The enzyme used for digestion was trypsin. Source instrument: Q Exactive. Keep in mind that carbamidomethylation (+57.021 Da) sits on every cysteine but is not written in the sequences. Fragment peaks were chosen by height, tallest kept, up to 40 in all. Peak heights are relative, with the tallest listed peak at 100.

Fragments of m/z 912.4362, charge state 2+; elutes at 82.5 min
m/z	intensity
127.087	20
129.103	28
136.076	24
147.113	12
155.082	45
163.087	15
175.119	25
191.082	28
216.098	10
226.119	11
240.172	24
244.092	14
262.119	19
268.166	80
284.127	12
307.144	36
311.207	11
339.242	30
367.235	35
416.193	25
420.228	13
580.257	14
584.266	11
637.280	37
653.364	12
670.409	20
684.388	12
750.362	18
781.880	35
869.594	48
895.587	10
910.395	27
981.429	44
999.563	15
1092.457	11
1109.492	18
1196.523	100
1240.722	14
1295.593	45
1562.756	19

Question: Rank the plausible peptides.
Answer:
1. [Carbamyl]-FAPGLVSQACLGCICK	85%

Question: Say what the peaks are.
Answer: 147.113 = y1, 307.144 = y2, 420.228 = y3, 580.257 = y4, 637.280 = y5, 750.362 = y6, 910.395 = y7, 981.429 = y8, 1109.492 = y9, 1196.523 = y10, 1295.593 = y11, 1562.756 = y14, 781.880 = y14 2+, 191.082 = b1, 262.119 = b2, 416.193 = b4, 129.103 = y1-H2O, 1092.457 = y9-NH3, 163.087 = a1, 127.087 = internal-PG-CO, 155.082 = internal-PG, 216.098 = internal-SQ, 226.119 = internal-APG, 268.166 = internal-PGL, 367.235 = internal-PGLV

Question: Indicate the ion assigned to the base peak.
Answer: m/z 1196.523 is assigned as y10, that is, the last 10 residues (SQACLGCICK), charge 1+.

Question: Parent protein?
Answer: lysozyme (DPMN_180272, A0A9D4EFK7), residues 108 to 123; number of other genes with the same peptide: 2.